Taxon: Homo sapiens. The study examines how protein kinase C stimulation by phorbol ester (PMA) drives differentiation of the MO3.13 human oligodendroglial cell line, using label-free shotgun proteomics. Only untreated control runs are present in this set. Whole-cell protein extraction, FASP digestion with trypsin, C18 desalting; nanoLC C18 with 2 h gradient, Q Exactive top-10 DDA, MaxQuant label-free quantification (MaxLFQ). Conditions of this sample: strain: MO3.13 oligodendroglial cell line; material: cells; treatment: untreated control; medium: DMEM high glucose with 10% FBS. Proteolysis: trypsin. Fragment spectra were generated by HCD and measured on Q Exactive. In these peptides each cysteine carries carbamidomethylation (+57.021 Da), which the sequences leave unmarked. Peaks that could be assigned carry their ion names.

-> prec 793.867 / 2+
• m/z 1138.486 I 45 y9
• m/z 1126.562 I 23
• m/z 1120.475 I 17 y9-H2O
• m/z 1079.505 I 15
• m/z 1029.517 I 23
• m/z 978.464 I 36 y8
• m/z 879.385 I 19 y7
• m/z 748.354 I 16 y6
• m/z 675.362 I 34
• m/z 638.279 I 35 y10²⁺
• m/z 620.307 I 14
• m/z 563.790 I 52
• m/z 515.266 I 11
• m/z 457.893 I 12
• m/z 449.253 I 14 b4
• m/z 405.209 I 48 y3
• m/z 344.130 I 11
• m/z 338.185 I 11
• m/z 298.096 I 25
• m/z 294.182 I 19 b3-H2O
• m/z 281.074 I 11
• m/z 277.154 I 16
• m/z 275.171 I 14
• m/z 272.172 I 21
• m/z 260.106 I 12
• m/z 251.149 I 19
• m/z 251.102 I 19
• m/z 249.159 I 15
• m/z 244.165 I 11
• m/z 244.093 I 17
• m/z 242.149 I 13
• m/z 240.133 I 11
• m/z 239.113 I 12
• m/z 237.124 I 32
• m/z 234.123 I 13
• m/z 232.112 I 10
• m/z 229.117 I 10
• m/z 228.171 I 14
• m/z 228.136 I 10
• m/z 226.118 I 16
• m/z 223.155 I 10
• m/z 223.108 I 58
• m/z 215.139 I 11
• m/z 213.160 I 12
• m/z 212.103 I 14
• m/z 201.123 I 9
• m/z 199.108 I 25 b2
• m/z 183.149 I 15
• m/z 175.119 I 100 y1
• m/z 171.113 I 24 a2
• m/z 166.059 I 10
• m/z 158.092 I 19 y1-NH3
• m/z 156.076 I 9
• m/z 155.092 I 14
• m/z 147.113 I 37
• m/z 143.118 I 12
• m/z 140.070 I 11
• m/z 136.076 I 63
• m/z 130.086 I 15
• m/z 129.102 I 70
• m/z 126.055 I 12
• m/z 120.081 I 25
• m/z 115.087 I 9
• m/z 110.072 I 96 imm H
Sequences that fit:
  TPLHCVMEVDTER (confidence 99%)
Modifications: only the fixed ones; Molecular formula: C65H107N19O23S2; Theoretical neutral mass: 1585.7229 Da; Backbone bonds with an ion: 8 of 12; Organism: Homo sapiens; Precursor neutral mass: 1585.719 Da